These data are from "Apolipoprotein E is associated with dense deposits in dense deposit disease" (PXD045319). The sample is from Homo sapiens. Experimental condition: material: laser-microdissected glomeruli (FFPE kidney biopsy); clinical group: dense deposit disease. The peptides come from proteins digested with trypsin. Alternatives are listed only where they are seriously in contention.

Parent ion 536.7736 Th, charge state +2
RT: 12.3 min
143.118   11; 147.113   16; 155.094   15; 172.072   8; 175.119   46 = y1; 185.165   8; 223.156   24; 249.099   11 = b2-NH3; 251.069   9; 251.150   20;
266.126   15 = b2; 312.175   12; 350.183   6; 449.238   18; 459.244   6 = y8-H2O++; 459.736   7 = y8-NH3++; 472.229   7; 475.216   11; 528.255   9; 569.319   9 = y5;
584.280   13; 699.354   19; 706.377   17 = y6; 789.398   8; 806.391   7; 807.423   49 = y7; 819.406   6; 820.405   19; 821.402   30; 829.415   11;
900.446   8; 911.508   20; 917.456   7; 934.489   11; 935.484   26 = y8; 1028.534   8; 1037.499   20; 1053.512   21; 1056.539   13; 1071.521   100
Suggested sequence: HQTHGSHLR
Reliability: 0.99
Close rivals: none found
Calculated monoisotopic mass: 1071.5322 Da | Error: +0.4 ppm | Explained intensity: 27% | Backbone bonds with an ion: 5 of 8 | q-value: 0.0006 | Taxon: Homo sapiens | Precursor neutral mass: 1071.533 Da | Order taken from the database: G5-L8